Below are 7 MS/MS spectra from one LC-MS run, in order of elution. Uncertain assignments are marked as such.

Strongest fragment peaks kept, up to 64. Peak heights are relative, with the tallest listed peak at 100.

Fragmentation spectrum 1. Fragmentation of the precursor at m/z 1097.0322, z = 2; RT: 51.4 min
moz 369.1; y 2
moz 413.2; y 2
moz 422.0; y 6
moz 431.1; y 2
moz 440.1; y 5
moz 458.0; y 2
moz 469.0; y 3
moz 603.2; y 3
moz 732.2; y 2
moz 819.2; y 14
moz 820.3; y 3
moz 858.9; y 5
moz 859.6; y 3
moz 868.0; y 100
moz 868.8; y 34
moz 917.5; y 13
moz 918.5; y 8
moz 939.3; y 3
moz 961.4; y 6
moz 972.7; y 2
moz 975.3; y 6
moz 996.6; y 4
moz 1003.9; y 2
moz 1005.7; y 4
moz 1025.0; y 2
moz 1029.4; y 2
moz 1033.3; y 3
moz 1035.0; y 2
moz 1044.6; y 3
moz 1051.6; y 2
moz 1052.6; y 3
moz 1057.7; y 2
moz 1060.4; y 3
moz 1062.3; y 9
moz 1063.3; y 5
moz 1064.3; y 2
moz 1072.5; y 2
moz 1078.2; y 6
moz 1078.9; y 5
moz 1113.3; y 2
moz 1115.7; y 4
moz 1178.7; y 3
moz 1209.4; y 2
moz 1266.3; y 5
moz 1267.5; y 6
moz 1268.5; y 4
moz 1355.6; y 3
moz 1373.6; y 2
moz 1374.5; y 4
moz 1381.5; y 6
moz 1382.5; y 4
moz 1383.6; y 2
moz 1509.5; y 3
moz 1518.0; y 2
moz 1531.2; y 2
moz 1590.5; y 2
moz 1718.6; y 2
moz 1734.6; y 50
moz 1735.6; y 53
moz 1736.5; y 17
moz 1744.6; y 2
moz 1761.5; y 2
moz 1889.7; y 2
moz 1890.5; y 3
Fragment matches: 431.1 [y4], 440.1 [b5-H2O], 458.0 [b5], 603.2 [y6], 732.2 [y7], 819.2 [y8], 820.3 [y8 isotope], 868.0 [y17^2], 917.5 [y18^2], 975.3 [y10], 1062.3 [y11], 1063.3 [y11 isotope], 1113.3 [b11-NH3], 1209.4 [y12], 1266.3 [y13], 1355.6 [b14-H2O], 1373.6 [b14], 1381.5 [y14], 1382.5 [y14 isotope], 1509.5 [y15], 1734.6 [y17], 1735.6 [y17 isotope], 1744.6 [b18-NH3], 1889.7 [b20]
Sequences that fit:
* SLASVPQQN(+0.98)GFSGVSETAGAQR selected as M+1 (prob. 0.90)
Bonds covered: 13 of 21

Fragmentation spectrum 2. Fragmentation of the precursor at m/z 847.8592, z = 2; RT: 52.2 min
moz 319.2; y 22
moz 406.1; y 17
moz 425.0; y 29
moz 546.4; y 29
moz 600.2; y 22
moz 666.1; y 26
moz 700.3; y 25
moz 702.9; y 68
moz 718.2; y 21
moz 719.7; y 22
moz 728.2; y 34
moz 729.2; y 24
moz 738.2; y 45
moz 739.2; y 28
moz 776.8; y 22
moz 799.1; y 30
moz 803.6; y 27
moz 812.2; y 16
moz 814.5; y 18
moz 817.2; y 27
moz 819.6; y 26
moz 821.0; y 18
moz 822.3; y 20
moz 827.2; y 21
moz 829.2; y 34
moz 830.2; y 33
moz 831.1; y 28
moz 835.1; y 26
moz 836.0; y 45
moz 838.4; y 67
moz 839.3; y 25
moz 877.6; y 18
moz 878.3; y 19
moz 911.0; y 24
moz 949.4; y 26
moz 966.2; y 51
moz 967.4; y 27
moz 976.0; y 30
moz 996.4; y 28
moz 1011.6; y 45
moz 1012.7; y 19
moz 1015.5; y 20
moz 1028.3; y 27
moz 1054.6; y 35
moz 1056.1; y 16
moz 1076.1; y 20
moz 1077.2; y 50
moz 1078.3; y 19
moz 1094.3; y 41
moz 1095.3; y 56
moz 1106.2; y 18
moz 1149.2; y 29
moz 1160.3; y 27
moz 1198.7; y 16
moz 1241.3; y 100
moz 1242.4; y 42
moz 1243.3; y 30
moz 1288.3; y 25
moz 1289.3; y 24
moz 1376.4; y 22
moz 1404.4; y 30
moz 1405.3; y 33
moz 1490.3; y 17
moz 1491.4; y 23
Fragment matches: 319.2 [y3], 406.1 [y4], 600.2 [b5], 666.1 [y6], 700.3 [a6], 702.9 [y12^2], 728.2 [b6], 738.2 [y13^2], 838.4 [precursor-H2O^2], 966.2 [y9], 967.4 [y9 isotope], 1028.3 [b9], 1077.2 [y10-NH3], 1078.3 [y10-NH3 isotope], 1094.3 [y10], 1241.3 [y11], 1242.4 [y11 isotope], 1288.3 [b11], 1289.3 [b11 isotope], 1404.4 [y12], 1490.3 [b13]
Sequences that fit:
* FAAYFQQGDMESN(+0.98)GK selected as M+1 (prob. 0.90)
Bonds covered: 9 of 14

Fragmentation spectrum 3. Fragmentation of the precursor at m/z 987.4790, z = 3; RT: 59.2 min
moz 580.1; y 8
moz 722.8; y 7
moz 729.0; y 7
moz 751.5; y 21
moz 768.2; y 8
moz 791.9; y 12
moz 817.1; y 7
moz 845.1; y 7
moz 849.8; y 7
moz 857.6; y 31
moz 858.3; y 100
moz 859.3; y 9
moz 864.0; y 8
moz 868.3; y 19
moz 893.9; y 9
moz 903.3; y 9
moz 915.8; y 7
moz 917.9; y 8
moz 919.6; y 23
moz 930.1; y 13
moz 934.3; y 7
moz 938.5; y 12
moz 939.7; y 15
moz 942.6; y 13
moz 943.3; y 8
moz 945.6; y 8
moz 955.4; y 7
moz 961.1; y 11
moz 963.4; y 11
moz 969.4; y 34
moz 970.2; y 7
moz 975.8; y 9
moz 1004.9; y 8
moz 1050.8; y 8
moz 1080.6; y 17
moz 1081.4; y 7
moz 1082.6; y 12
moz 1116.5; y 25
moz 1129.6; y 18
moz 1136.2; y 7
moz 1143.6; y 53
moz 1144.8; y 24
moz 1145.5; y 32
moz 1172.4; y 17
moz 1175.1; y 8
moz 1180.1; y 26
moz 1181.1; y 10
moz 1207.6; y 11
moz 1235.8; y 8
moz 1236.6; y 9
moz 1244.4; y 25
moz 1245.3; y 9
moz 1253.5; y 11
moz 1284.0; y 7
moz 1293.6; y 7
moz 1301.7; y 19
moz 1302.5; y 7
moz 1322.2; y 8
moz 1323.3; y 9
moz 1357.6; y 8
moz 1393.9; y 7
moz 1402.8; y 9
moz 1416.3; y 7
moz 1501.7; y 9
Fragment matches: 849.8 [y17^2], 857.6 [b10], 858.3 [b19-H2O^2], 868.3 [y27^3], 942.6 [y19^2], 1116.5 [y23^2], 1129.6 [y11], 1136.2 [y24-H2O^2], 1145.5 [y24^2], 1253.5 [y26^2], 1301.7 [y27^2], 1393.9 [y29-H2O^2], 1402.8 [y29^2]
Sequences that fit:
* VGDSPCIGAGGYADNNLGAVSTTGHGESILK (prob. 0.85)
* something else (prob. 0.15)
Mass error: +5.7 ppm | Bonds covered: 9 of 30 | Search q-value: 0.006

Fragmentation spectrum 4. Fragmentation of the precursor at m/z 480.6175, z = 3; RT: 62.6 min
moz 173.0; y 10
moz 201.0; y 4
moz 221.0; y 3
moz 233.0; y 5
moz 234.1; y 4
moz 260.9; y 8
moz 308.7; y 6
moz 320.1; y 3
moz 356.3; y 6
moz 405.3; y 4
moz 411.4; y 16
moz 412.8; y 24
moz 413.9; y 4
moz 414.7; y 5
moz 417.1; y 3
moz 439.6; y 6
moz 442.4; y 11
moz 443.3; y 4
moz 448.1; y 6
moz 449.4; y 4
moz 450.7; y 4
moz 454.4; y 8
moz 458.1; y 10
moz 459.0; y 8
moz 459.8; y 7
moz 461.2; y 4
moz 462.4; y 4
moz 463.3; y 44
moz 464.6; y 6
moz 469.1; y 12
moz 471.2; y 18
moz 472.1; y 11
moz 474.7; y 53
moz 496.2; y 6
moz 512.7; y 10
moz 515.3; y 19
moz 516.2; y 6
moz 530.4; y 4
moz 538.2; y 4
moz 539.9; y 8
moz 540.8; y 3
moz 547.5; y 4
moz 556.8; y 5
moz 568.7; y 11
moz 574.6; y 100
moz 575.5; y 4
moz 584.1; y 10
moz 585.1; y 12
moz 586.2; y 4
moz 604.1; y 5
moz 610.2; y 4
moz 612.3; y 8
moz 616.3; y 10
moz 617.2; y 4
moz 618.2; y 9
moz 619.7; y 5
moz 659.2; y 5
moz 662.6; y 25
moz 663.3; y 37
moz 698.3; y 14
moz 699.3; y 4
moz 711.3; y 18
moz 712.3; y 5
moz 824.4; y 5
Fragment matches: 412.8 [b8^2], 414.7 [y7^2], 442.4 [b12^3], 458.1 [y3], 463.3 [b9^2], 471.2 [y8^2 or a5], 474.7 [precursor-H2O^3], 515.3 [y4], 516.2 [y4 isotope], 585.1 [b11^2], 612.3 [b6], 616.3 [y5], 617.2 [y5 isotope], 663.3 [b12^2], 711.3 [b7], 712.3 [b7 isotope], 824.4 [b8]
Sequences that fit:
* KGDVVIVLTGWRP (prob. 0.99)
Mass error: +0.7 ppm | Bonds covered: 7 of 12 | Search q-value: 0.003

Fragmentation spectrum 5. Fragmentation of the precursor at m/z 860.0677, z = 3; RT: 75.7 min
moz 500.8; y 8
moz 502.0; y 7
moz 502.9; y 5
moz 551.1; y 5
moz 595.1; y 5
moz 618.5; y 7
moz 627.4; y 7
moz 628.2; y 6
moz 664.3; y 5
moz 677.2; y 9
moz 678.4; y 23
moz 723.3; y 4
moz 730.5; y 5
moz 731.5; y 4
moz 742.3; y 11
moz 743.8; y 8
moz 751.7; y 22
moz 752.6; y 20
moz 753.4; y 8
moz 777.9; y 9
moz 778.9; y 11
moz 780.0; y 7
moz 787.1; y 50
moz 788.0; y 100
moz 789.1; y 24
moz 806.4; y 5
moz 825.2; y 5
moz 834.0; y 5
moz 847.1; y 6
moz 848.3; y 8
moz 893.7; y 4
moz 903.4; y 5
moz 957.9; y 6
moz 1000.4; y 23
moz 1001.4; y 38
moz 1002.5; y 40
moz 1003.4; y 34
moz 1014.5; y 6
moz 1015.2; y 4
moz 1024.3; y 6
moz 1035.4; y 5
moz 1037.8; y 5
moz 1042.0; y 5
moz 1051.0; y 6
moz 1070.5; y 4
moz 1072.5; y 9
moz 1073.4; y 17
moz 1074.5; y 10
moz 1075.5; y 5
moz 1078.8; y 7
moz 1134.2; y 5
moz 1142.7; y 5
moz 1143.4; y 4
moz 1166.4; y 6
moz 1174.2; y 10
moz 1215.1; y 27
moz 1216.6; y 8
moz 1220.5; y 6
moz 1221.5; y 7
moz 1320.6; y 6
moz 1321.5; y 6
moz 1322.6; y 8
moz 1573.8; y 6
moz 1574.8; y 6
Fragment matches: 664.3 [y5], 751.7 [y12^2], 778.9 [b15^2], 957.9 [b18^2], 1014.5 [b19^2], 1078.8 [b20^2], 1216.6 [b22^2]
Sequences that fit:
* RAGAEGSSNVFSMFDQ(+0.98)TQIQEFK (prob. 0.15)
* RAGAEGSSNVFSMFDQTQ(+0.98)IQEFK (prob. 0.10)
* RAGAEGSSN(+0.98)VFSMFDQTQIQEFK (prob. 0.10)
* something else (prob. 0.65)

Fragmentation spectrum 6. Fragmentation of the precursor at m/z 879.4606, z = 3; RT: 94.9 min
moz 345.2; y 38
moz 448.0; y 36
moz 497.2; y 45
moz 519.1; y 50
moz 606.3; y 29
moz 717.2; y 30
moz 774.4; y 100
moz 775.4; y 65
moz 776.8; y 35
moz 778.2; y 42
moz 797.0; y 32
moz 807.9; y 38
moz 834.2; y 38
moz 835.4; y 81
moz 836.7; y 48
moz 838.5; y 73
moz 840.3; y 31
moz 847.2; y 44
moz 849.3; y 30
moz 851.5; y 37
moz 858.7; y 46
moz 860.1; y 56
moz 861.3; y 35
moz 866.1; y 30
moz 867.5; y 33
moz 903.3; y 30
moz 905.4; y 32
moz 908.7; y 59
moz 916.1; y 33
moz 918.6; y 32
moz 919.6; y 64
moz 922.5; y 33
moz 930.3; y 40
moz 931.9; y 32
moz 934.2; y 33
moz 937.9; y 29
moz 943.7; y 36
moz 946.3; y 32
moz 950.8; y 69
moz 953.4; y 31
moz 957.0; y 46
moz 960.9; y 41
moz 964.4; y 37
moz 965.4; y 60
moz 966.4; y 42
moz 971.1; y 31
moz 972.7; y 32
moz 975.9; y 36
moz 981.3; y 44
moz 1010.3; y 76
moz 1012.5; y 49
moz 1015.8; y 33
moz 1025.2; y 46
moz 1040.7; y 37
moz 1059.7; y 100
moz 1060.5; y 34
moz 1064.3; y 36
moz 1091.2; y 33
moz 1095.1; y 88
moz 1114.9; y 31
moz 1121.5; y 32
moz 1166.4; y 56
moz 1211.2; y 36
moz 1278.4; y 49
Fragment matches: 345.2 [y3], 448.0 [y4], 519.1 [y5], 606.3 [y13^2], 717.2 [y7], 774.4 [y8], 775.4 [y8 isotope], 840.3 [b16^2], 903.3 [y18-NH3^2], 931.9 [b18^2], 1010.3 [b20^2], 1059.7 [b21^2], 1095.1 [b22^2], 1278.4 [b12]
Sequences that fit:
* TLFPGQGNNSYVFPGVALGVVACGLR (prob. 0.90)
Mass error: +0.7 ppm | Bonds covered: 9 of 25 | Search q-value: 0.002

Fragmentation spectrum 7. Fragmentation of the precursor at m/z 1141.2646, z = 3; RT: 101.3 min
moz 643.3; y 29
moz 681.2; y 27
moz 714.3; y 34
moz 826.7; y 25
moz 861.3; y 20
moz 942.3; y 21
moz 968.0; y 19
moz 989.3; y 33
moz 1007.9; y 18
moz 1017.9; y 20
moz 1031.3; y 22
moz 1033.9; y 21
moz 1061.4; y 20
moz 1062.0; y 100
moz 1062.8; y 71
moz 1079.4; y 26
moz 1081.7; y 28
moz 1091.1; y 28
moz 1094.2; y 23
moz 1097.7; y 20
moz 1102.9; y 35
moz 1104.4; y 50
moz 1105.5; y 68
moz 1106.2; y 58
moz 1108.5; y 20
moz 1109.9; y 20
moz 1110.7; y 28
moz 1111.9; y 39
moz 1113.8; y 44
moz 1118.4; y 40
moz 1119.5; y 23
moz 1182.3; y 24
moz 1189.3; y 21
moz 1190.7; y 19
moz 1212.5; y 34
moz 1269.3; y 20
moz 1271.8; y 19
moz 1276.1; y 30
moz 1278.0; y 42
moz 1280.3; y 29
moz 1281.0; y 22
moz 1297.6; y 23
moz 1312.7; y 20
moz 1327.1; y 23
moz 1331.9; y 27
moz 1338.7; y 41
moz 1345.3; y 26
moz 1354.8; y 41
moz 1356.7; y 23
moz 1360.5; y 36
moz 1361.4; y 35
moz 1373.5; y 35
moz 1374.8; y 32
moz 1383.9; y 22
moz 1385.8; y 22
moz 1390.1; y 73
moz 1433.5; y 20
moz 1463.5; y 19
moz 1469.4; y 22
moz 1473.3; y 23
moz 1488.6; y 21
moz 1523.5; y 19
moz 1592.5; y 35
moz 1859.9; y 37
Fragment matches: 643.3 [y5], 714.3 [y6], 861.3 [y7 or b15^2], 1007.9 [y28^3], 1031.3 [b19^2], 1079.4 [y20^2], 1081.7 [b20^2], 1271.8 [b24-H2O^2], 1281.0 [b24^2], 1360.5 [y12], 1361.4 [y12 isotope], 1390.1 [b26^2], 1488.6 [b13-H2O]
Sequences that fit:
* VWNPAFDVTPHELITGGIITELGVFAPEELR selected as M+1 (prob. 0.40)
* VWN(+0.98)PAFDVTPHELITGGIITELGVFAPEELR (prob. 0.20)
* something else (prob. 0.40)

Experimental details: The peptides come from proteins digested with trypsin. Fragmentation by CID. Fragment tolerance: 0.5 m/z.